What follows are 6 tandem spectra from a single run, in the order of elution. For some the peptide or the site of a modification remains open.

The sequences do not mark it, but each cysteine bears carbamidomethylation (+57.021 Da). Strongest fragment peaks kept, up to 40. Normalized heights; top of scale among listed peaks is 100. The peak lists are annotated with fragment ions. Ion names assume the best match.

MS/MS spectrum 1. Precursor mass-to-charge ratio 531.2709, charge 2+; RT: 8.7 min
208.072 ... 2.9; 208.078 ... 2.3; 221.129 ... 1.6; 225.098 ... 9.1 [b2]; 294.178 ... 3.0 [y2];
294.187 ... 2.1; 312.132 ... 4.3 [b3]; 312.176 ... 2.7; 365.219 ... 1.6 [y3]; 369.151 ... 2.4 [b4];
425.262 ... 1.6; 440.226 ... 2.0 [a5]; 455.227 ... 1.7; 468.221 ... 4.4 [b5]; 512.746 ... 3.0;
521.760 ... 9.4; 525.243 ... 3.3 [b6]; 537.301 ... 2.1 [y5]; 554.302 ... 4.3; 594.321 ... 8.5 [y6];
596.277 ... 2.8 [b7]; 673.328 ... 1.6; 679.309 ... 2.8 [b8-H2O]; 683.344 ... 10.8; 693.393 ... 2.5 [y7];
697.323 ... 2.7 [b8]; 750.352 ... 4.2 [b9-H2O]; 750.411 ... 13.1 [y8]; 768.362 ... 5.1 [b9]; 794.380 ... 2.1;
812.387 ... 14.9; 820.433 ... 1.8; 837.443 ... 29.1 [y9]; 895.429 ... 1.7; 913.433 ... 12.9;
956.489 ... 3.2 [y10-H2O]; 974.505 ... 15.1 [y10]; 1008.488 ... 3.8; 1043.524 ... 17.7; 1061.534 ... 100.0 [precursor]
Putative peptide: SHSGVGATAFK
Conf.: near certain, 99%
Likely interfering peptide: FTEEEIHR/2 at m/z 530.76, with 312.18: y2 | 425.26: y3 | 554.30: y4 | 683.34: y5 | 812.39: y6 | 913.43: y7

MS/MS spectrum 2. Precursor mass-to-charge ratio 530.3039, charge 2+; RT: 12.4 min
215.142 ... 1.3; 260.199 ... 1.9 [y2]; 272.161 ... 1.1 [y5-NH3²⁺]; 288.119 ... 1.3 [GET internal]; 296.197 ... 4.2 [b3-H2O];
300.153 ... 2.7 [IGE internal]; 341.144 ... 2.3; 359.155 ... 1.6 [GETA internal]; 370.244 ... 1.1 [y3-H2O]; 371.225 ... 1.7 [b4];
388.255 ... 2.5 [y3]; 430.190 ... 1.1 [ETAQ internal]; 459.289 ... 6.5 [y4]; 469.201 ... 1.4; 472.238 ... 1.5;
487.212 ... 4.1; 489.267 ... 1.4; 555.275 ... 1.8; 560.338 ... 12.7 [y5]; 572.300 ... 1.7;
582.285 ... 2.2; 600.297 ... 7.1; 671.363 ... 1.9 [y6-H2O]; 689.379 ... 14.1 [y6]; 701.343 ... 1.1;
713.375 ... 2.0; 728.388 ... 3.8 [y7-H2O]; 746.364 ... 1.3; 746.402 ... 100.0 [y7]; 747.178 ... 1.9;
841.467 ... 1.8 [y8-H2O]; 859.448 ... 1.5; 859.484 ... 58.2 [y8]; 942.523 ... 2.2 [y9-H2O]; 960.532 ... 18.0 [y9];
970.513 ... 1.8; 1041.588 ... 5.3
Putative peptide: VTIGETAQIK
Conf.: near certain, 99%

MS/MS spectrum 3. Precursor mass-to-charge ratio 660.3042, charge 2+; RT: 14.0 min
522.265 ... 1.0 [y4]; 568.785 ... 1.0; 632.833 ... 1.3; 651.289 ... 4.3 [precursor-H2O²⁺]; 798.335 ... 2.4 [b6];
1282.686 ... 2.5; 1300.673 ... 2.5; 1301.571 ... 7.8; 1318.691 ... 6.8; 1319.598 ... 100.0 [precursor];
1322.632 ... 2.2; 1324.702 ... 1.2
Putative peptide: RFSYEDFEAR
Conf.: toss-up, 60%
Next best: something unlisted (toss-up, 40%)

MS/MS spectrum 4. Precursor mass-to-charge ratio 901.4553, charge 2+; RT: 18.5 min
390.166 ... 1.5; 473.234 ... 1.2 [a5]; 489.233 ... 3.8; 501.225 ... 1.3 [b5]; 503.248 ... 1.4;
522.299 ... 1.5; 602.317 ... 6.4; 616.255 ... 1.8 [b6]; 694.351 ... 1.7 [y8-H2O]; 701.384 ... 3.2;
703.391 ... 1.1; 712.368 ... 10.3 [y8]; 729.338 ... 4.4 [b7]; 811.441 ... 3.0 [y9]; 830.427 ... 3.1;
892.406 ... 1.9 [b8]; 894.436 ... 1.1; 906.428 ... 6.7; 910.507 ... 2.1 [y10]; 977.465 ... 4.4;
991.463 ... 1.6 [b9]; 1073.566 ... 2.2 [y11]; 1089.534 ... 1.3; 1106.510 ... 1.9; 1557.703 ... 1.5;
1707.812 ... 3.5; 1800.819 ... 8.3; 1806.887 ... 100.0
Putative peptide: GSDQIDIYVVPAASGPGR
Conf.: very likely, 90%

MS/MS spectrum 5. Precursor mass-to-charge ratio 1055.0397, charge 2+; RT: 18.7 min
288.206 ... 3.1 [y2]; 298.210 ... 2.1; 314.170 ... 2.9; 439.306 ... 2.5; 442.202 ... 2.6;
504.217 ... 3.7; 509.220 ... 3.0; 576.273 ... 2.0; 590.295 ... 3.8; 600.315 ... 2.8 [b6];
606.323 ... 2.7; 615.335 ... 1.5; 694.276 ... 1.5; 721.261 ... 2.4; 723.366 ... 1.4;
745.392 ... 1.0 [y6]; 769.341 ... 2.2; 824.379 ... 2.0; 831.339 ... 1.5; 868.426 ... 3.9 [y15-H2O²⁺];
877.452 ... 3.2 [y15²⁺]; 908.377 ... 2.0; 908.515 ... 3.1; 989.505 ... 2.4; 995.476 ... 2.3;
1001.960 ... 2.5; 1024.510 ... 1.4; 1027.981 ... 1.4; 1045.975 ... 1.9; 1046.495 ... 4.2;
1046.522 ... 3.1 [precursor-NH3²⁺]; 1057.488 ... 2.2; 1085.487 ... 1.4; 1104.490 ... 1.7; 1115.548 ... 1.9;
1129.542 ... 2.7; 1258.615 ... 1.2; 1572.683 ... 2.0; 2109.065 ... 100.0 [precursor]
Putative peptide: AGLNPFLSDAQIHEQEAIR
Conf.: toss-up, 60%
Next best: something unlisted (toss-up, 40%)

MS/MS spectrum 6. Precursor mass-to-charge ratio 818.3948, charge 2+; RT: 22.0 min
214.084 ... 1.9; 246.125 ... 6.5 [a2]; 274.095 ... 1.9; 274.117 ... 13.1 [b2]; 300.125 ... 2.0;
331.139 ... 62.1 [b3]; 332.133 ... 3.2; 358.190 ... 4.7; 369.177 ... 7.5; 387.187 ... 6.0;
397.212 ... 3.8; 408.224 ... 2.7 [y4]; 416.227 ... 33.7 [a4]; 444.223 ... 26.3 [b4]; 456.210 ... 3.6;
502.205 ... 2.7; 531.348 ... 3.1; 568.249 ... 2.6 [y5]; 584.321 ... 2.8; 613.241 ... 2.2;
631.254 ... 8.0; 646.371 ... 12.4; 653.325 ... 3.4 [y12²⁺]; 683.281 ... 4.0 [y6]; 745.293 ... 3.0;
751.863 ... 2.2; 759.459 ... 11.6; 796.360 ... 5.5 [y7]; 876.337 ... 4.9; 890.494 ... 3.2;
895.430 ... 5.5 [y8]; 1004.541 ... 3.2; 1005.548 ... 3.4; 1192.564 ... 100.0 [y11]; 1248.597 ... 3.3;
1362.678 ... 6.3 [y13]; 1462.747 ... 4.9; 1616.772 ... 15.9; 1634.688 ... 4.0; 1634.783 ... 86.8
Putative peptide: SWGIPAEVIDCGGFK
Conf.: near certain, 99%

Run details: The sample was sourced from Akkermansia muciniphila ATCC BAA-835. The sample: strain: ATCC BAA-835; treatment: monoculture; medium: BHI base medium; material: cell pellet; time: 24 h. The proteins had been digested by trypsin. MS/MS acquired on timsTOF Pro.